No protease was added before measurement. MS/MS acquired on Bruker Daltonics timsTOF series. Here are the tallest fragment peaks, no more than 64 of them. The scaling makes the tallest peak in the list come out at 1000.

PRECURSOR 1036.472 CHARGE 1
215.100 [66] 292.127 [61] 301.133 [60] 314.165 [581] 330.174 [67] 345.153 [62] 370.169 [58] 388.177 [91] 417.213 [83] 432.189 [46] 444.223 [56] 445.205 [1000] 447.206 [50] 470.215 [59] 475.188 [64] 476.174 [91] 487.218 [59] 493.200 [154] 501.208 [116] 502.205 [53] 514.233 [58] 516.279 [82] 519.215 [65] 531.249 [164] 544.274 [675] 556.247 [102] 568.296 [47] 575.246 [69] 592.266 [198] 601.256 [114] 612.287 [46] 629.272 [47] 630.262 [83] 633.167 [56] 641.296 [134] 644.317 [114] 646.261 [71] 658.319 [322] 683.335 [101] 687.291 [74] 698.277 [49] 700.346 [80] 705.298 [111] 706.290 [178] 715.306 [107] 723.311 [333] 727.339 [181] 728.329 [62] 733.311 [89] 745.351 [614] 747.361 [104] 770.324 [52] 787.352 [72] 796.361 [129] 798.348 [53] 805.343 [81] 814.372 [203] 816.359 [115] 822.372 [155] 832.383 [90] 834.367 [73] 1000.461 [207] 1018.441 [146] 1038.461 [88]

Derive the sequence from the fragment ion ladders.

With m/z 1036.472 and charge 1+, the precursor has a neutral mass of 1035.465 Da.

y series (read from the C-terminus; start 19.018, water plus a proton):
y2 292.127: +273.109 = a gap that could be S + W
y4 493.200: +201.073 = a gap that could be N + S
y5 592.266: +99.066 = V
y6 723.311: +131.045 = M
y7 822.372: +99.061 = V
Delta (MH+ - last y): 214.10 = a gap that could be D + V

b series, read from the N-terminus, starting from a proton (1.007):
b2 215.100: +214.093 = a gap that could be D + V
b3 314.165: +99.065 = V
b4 445.205: +131.040 = M
b5 544.274: +99.069 = V
b6 658.319: +114.045 = N
b7 745.351: +87.032 = S
b8 832.383: +87.032 = S
From the final b ion to the whole peptide (MH+ minus water): 186.08 = W

Partial sequence: <gap 214.093>VMVNSSW.

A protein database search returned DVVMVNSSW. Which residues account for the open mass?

DV accounts for the 214.093 gap (calc. 214.095).
Whole peptide: calculated 1035.470 Da, measured 1035.465.

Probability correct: 99%
Annotated peaks:
  445.21 b4
  544.27 b5
  745.35 b7
  314.17 b3
  723.31 y6
  658.32 b6
  814.37 b8-H2O
  592.27 y5
  727.34 b7-H2O
  706.29 y6-NH3
  822.37 y7
  493.20 y4
  1018.44 prec-H2O
  641.30 b6-NH3
  705.30 y6-H2O
  476.17 y4-NH3
  388.18 int VNSS
  832.38 b8
  417.21 a4
  516.28 a5
  805.34 y7-NH3
  575.25 y5-NH3
  215.10 b2
  475.19 y4-H2O
  728.33 b7-NH3
  345.15 int MVN
  292.13 y2
  444.22 int VMVN
  432.19 int MVNS